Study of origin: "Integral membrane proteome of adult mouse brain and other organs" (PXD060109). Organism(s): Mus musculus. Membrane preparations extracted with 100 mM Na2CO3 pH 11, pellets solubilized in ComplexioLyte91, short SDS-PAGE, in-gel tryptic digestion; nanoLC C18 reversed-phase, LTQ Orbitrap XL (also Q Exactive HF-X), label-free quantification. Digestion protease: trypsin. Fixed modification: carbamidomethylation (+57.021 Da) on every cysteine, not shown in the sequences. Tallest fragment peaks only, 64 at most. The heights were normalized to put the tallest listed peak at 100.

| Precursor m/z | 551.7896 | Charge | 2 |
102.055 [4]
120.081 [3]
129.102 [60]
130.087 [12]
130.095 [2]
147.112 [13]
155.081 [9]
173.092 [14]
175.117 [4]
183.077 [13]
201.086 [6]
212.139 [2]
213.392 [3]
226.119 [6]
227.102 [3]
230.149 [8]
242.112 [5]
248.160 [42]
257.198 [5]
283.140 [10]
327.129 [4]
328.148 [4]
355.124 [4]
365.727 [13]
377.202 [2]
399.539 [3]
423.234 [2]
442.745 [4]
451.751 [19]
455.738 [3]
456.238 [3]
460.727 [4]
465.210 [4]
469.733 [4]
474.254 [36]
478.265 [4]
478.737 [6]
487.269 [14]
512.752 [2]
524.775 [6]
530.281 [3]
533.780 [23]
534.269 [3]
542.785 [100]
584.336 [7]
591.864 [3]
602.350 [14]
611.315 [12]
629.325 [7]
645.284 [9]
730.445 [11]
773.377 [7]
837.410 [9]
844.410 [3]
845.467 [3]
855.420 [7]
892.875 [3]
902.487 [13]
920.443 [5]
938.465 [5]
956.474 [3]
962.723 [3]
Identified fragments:
y1 +K 147.112
y2 +T 248.160
y3 +E 377.202
y4 +P 474.254
y5 +K 602.350
y6 +K 730.445
y6^2+ 365.727
y7 +D 845.467
y7^2+ 423.234
y8 +G 902.487
y8^2+ 451.751
y9^2+ +A 487.269
b2 +EA 201.086
b6 629.325
b8 +PE 855.420
b9 +T 956.474
b9^2+ 478.737
y1-H2O 129.102
y1-NH3 130.087
y2-H2O 230.149
y4-H2O 456.238
y5-H2O 584.336
y8-H2O^2+ 442.745
y9-H2O^2+ 478.265
b2-H2O 183.077
b4-H2O 355.124
b5-H2O^2+ 242.112
b6-H2O 611.315
b8-H2O 837.410
b9-H2O 938.465
b9-H2O^2+ 469.733
a1 102.055
a2 173.092
p-H2O^2+ 542.785
internal-PE 227.102
internal-KK 257.198
internal-PET 328.148
Likeliest peptide: EAGDKKPETK (prob. 99%)
Modified residues: none; Formula: C46H79N13O18; Matched intensity: 80%; Bonds covered: 9 of 9; Protein match: NADH dehydrogenase [ubiquinone] iron-sulfur protein 3, mitochondrial (Ndufs3, Q9DCT2); Termini: one end was not made by the enzyme; Order not fixed by the main ion series: none